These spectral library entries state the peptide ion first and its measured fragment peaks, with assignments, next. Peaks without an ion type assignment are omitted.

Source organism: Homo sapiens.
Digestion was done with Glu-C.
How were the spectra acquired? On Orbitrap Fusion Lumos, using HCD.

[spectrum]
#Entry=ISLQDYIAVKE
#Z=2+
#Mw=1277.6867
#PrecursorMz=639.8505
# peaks
(101.071,38) [immonium Q]
(130.050,29) [y1-18]
(148.060,63) [y1]
(173.128,57) [a2]
(201.123,75) [b2]
(276.156,100) [y2]
(296.197,28) [b3-18]
(375.224,23) [y3]
(446.262,41) [y4]
(463.221,24) [internal DYIA]
(722.410,23) [y6]
(837.436,64) [y7]
(948.472,24) [y8-17]
(965.495,54) [y8]
(1078.580,40) [y9]
(1165.612,67) [y10]
Estimated confidence: near certain, 99%